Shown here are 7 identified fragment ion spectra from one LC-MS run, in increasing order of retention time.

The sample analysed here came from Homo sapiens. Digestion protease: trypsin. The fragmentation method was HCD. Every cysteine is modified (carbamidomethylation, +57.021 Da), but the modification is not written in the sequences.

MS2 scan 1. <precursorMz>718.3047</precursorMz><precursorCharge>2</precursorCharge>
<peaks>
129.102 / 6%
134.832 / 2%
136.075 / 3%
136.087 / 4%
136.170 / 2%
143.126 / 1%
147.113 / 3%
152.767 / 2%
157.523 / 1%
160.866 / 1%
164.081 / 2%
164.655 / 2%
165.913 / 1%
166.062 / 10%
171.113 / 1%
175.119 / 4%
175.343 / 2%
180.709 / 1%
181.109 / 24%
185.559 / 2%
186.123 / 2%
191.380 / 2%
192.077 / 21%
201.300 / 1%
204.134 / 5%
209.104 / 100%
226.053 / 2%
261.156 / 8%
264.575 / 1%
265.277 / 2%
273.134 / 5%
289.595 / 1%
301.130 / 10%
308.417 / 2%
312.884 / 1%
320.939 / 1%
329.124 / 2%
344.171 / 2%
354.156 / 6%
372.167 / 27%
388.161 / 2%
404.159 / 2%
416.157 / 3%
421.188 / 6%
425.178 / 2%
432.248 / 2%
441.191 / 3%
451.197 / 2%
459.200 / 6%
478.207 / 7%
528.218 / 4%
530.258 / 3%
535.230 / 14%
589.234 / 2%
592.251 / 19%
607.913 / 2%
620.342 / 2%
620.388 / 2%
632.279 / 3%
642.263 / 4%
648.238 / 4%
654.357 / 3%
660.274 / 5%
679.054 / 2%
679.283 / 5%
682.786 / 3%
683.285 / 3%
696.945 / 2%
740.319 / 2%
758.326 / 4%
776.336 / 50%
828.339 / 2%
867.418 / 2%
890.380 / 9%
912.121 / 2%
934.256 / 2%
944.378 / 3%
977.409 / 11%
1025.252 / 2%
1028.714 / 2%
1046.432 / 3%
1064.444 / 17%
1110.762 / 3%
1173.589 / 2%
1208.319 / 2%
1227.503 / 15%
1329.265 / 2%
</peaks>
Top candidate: AHYSSNPSGGGCGGK (high, 99%)
Elemental formula: C57H86N20O22S
Monoisotopic mass: 1434.5946 Da
Mass error: +0.2 ppm
Organism: Homo sapiens
Observed mass: 1434.595 Da
Annotated peaks: y1-H2O (129.102), Y immonium (136.075), y1 (147.113), a2 (181.109), y2-H2O (186.123), y2 (204.134), b2 (209.104), y3 (261.156), int. HY-CO (273.134), int. HY (301.130), a3 (344.171), b3-H2O (354.156), b3 (372.167), int. HYS (388.161), y4-NH3 (404.159), y4 (421.188), b4-H2O (441.191), b9 2+ (451.197), b4 (459.200), y5 (478.207), b5-H2O (528.218), y6 (535.230), y7 (592.251), a6 (632.279), b6-H2O (642.263), b6 (660.274), y8 (679.283), y14 2+ (682.786), y14 2+ iso1 (683.285), y9-H2O (758.326), y9 (776.336), y10 (890.380), y11 (977.409), y12-H2O (1046.432), y12 (1064.444), y13 (1227.503)

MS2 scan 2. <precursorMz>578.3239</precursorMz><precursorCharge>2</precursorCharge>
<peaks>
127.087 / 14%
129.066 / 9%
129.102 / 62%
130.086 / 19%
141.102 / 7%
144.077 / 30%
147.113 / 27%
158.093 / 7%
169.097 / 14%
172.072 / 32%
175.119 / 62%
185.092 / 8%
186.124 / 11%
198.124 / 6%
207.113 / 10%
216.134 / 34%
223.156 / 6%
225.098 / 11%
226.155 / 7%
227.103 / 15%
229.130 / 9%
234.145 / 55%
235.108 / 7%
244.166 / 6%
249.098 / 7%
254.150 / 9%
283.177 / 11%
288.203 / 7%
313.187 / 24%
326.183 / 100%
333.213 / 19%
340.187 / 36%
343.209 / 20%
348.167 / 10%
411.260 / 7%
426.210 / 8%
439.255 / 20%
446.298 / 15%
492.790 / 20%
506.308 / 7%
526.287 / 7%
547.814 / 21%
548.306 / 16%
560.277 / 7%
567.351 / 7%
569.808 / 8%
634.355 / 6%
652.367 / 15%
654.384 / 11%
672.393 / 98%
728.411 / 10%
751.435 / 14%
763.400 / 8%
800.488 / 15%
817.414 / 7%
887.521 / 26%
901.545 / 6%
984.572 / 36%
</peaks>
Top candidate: [+43.0058]-QPSKPEIVSK (high, 99%)
Elemental formula: C50H86N14O17
Monoisotopic mass: 1154.6295 Da
Mass error: +3.2 ppm
Organism: Homo sapiens
Observed mass: 1154.633 Da
Annotated peaks: y1-H2O (129.102), y1-NH3 (130.086), a1 (144.077), y1 (147.113), b1 (172.072), int. PS (185.092), y2-H2O (216.134), int. KP (226.155), int. PE (227.103), y2 (234.145), int. PSK (313.187), y3 (333.213), int. PEI (340.187), int. PEIV (439.255), y4 (446.298), y9 2+ (492.790), int. PEIVS (526.287), prec-NH3 2+ (569.808), int. PSKPEI (652.367), y6-H2O (654.384), y6 (672.393), y7 (800.488), y8 (887.521), y9 (984.572)

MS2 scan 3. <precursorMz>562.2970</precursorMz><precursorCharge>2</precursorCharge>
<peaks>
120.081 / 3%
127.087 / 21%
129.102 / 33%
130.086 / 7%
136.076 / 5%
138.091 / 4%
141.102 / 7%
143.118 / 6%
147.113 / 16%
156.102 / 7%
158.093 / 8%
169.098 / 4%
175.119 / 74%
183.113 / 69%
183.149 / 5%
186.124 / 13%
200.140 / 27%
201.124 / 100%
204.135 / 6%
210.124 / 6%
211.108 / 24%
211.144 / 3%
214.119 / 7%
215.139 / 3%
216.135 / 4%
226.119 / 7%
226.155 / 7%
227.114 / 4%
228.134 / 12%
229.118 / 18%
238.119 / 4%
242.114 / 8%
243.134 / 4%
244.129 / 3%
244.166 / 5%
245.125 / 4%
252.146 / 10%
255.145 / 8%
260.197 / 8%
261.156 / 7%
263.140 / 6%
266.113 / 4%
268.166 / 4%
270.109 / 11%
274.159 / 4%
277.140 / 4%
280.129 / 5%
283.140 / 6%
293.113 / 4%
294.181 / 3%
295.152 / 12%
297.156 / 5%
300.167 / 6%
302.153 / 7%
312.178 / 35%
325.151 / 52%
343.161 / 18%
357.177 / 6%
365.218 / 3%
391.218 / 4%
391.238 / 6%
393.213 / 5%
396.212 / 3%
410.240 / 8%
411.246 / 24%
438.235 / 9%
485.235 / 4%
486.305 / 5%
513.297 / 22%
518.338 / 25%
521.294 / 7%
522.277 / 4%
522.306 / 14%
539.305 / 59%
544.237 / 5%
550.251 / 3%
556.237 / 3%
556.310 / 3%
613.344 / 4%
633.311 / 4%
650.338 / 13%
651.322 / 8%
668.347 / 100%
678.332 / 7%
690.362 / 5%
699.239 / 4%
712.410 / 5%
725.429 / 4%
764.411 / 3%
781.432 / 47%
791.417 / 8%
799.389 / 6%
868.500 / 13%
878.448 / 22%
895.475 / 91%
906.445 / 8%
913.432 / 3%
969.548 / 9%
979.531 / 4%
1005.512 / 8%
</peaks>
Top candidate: EVNLEQVHR (high, 99%)
Elemental formula: C47H78N16O16
Monoisotopic mass: 1122.5782 Da
Mass error: +1.1 ppm
Organism: Homo sapiens
Observed mass: 1122.579 Da
Annotated peaks: y1-NH3 (158.093), y1 (175.119), int. VN-CO (186.124), int. NL-CO (200.140), a2 (201.124), b2-H2O (211.108), int. VN (214.119), int. LE-CO (215.139), int. NL (228.134), b2 (229.118), int. LE (243.134), y2-NH3 (295.152), y2 (312.178), b3-H2O (325.151), b3 (343.161), int. NLE (357.177), y6 2+ (391.218), y3 (411.246), b4-H2O (438.235), int. NLEQ (485.235), y4-H2O (521.294), y4-NH3 (522.277), y4 (539.305), y5-H2O (650.338), y5-NH3 (651.322), y5 (668.347), y6-NH3 (764.411), y6 (781.432), y7-NH3 (878.448), y7 (895.475)

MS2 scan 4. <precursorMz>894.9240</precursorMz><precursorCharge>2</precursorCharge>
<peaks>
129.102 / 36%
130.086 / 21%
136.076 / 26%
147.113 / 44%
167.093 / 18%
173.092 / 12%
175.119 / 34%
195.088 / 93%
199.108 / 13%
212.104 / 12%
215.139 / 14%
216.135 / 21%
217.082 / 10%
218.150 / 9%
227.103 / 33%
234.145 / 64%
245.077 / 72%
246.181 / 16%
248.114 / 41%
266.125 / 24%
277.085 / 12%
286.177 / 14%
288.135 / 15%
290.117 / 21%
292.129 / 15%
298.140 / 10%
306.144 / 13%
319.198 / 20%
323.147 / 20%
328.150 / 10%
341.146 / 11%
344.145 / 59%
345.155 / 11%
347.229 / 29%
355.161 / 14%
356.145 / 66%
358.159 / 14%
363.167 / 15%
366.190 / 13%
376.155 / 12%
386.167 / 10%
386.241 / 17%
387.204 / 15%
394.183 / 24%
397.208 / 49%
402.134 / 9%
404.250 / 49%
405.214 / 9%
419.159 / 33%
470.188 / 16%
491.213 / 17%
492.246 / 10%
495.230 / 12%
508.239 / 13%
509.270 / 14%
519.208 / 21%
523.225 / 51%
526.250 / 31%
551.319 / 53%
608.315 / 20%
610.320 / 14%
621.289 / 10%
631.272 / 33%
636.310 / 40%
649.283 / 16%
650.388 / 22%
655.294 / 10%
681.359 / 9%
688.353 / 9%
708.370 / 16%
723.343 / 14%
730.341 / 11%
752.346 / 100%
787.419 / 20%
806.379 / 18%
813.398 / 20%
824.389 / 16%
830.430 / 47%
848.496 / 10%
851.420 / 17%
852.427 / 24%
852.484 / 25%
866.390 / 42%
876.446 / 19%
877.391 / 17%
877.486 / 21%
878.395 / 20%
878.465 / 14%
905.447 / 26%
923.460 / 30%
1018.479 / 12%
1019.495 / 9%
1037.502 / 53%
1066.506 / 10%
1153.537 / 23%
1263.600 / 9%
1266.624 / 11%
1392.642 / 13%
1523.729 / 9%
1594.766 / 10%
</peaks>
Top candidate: HGAGAEISTVNPEQ[+0.9840]YSK (high, 99%)
Elemental formula: C76H117N21O29
Monoisotopic mass: 1787.8326 Da
Mass error: +0.5 ppm
Observed mass: 1787.833 Da
Annotated peaks: y1-H2O (129.102), y1-NH3 (130.086), Y immonium (136.076), y1 (147.113), a2 (167.093), b2 (195.088), int. PE-CO (199.108), int. NP (212.104), y2-H2O (216.135), int. PE (227.103), y2 (234.145), b3-H2O (248.114), b3 (266.125), b4 (323.147), int. NPE (341.146), int. PEQ[+0.9840] (356.145), a5 (366.190), b5 (394.183), y3 (397.208), int. NPEQ[+0.9840] (470.188), a6 (495.230), y4-H2O (508.239), int. PEQ[+0.9840]Y (519.208), b6 (523.225), y4 (526.250), a7 (608.315), b7 (636.310), y5 (655.294), b8 (723.343), y6 (752.346), b9-H2O (806.379), b9 (824.389), y7 (866.390), b10-H2O (905.447), b10 (923.460), b11-H2O (1019.495), b11 (1037.502), y9 (1066.506), y10 (1153.537), b13 (1263.600), y11 (1266.624), b14 (1392.642), y14 (1523.729), y15 (1594.766)

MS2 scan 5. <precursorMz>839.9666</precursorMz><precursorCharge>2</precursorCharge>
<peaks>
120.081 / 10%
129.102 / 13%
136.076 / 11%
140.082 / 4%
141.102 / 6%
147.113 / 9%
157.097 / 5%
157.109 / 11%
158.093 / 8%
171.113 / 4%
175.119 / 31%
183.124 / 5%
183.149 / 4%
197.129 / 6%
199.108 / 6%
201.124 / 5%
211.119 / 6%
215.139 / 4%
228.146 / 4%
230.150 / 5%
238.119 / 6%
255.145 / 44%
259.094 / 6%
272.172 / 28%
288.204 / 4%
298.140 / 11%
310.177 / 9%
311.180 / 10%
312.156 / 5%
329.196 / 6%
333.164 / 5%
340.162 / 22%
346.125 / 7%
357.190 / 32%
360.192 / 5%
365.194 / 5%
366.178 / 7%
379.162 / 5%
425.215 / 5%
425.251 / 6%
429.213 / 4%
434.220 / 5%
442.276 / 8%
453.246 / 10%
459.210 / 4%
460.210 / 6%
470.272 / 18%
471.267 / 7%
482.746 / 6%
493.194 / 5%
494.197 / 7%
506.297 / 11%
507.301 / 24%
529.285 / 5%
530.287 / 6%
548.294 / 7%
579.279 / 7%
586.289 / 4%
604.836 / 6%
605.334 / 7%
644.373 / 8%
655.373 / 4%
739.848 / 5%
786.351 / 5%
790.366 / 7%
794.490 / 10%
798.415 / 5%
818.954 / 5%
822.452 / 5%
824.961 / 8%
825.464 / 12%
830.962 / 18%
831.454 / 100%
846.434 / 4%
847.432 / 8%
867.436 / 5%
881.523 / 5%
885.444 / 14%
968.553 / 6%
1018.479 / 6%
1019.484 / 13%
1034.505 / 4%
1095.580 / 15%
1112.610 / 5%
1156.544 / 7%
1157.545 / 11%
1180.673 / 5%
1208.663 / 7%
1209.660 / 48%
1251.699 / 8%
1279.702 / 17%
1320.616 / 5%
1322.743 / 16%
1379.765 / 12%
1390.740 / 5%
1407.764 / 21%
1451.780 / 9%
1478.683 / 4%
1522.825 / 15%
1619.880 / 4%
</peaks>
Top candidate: RAELPGSSSPLLAQPR (high, 99%)
Elemental formula: C72H123N23O23
Monoisotopic mass: 1677.9162 Da
Mass error: +1.4 ppm
Organism: Homo sapiens
Observed mass: 1677.919 Da
Annotated peaks: y1-H2O (157.109), y1-NH3 (158.093), y1 (175.119), b2-NH3 (211.119), b2 (228.146), y2-NH3 (255.145), y2 (272.172), a3 (329.196), b3-NH3 (340.162), b3 (357.190), b9-H2O 2+ (434.220), a4 (442.276), b4-NH3 (453.246), b4 (470.272), y4 (471.267), b10-H2O 2+ (482.746), b11 2+ (548.294), b12 2+ (604.836), y12 2+ (605.334), y7 (794.490), b8 (798.415), prec-H2O 2+ (830.962), prec-NH3 2+ (831.454), b9-H2O (867.436), y8 (881.523), b9 (885.444), y9 (968.553), b11 (1095.580), y11 (1112.610), a12 (1180.673), b12 (1208.663), y12 (1209.660), a13 (1251.699), b13 (1279.702), y13 (1322.743), a14 (1379.765), b14-NH3 (1390.740), b14 (1407.764), y14 (1451.780), y15 (1522.825)

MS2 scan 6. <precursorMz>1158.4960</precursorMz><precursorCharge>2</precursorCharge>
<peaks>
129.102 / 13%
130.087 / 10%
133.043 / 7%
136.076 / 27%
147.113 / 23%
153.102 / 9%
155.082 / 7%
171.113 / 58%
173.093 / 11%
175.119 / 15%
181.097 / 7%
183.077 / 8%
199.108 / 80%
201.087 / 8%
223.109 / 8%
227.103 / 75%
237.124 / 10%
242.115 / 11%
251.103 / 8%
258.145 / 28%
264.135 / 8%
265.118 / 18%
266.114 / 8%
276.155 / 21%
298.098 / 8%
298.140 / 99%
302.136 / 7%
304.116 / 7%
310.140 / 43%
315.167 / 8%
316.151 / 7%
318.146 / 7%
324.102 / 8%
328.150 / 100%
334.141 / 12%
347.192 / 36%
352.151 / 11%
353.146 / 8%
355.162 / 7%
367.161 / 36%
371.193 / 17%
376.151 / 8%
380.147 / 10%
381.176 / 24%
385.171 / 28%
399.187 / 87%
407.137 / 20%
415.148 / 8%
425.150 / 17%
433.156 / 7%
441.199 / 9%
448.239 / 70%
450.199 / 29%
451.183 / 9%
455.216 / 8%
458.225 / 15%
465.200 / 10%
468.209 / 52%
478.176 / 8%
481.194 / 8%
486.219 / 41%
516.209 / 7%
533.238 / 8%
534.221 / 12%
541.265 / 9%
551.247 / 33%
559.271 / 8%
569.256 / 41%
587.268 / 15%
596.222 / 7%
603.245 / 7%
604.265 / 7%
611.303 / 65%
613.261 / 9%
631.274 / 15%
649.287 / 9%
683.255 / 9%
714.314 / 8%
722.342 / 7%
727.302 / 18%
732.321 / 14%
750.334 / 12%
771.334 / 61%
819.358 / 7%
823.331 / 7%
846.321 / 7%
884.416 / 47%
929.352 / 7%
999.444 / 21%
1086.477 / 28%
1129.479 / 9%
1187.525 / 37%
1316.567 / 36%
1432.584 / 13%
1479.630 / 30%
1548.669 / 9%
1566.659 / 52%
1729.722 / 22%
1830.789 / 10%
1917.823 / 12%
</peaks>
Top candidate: TPQ[+0.9840]ASTYSYETSDLCYTAEK (high, 99%)
Elemental formula: C99H146N22O40S
Monoisotopic mass: 2314.9787 Da
Mass error: -0.6 ppm
Organism: Homo sapiens
Observed mass: 2314.977 Da
Annotated peaks: y1-H2O (129.102), y1-NH3 (130.087), C(cam) immonium (133.043), Y immonium (136.076), y1 (147.113), int. TA-H2O (155.082), a2 (171.113), int. TA (173.093), b2-H2O (181.097), b2 (199.108), int. Q[+0.9840]A (201.087), int. YS-CO (223.109), int. PQ[+0.9840] (227.103), int. TY-CO (237.124), int. YS (251.103), y2-H2O (258.145), int. TY (265.118), y2 (276.155), int. PQ[+0.9840]A (298.140), int. TAE (302.136), int. TSD (304.116), b3-H2O (310.140), int. SDL (316.151), int. CY (324.102), b3 (328.150), int. STY-H2O (334.141), y3 (347.192), int. STY (352.151), a4 (371.193), int. SYE (380.147), b4-H2O (381.176), int. PQ[+0.9840]AS (385.171), b4 (399.187), int. CYT-H2O (407.137), int. CYT (425.150), int. ETSD (433.156), y4 (448.239), a5 (458.225), int. YTAE (465.200), b5-H2O (468.209), int. SYET (481.194), b5 (486.219), a6 (559.271), b6-H2O (569.256), b6 (587.268), y5 (611.303), int. PQ[+0.9840]ASTY (649.287), b7-H2O (732.321), b7 (750.334), y6 (771.334), b8-H2O (819.358), y7 (884.416), y8 (999.444), y9 (1086.477), y10 (1187.525), y11 (1316.567), b13 (1432.584), y12 (1479.630), y13 (1566.659), y14 (1729.722), y15 (1830.789)

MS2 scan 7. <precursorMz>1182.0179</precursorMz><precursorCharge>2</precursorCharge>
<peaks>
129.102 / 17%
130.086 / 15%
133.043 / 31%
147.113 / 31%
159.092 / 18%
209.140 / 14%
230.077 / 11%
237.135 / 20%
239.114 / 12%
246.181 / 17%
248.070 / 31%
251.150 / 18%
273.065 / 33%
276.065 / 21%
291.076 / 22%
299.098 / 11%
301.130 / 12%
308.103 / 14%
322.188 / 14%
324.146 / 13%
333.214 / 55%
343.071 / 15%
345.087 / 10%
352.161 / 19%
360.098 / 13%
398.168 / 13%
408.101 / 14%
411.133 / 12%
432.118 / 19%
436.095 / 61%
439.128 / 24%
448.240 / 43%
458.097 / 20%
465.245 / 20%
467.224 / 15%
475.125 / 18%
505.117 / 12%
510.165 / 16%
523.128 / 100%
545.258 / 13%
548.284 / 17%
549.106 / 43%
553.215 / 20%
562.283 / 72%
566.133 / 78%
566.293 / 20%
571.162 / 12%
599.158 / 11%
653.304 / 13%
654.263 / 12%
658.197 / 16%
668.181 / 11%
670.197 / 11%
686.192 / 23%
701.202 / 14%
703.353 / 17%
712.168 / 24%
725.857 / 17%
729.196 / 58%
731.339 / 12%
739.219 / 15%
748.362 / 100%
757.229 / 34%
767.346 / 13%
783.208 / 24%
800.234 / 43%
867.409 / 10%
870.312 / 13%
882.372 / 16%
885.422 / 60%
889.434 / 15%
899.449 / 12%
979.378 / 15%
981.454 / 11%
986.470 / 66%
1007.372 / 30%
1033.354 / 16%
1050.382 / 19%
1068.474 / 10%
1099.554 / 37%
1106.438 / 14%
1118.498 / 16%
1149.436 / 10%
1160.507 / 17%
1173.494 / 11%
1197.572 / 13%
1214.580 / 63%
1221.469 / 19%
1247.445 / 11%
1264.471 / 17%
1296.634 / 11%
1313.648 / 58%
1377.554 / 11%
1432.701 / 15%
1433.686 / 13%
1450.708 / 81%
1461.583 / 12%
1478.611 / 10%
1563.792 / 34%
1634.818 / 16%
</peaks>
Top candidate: [+43.0058]-SCCDYALHVDITHWNDSVK (high, 99%)
Elemental formula: C100H147N29O34S2
Monoisotopic mass: 2362.0107 Da
Mass error: +4.5 ppm
Organism: Homo sapiens
Observed mass: 2362.021 Da
Annotated peaks: y1-H2O (129.102), y1-NH3 (130.086), C(cam) immonium (133.043), y1 (147.113), W immonium (159.092), int. HV-CO (209.140), int. ND (230.077), int. HV (237.135), int. TH (239.114), y2 (246.181), int. CD-CO (248.070), int. LH (251.150), b2-H2O (273.065), int. CD (276.065), b2 (291.076), int. WN (301.130), int. ALH (322.188), int. HW (324.146), y3 (333.214), int. HVD (352.161), int. CCD (436.095), int. CDY (439.128), y4 (448.240), int. LHVD (465.245), int. DITH (467.224), int. CDYA (510.165), y5-NH3 (545.258), int. HWND (553.215), y5 (562.283), b4 (566.133), int. CCDY (599.158), a5 (701.202), y12 2+ (725.857), b5 (729.196), y6-NH3 (731.339), y6 (748.362), b6 (800.234), y7-H2O (867.409), y7 (885.422), y15 2+ (899.449), y8 (986.470), b8 (1050.382), y9 (1099.554), b9 (1149.436), prec-NH3 2+ (1173.494), y10 (1214.580), b10 (1264.471), y11 (1313.648), b11 (1377.554), y12-H2O (1432.701), y12-NH3 (1433.686), y12 (1450.708), b12 (1478.611), y13 (1563.792), y14 (1634.818)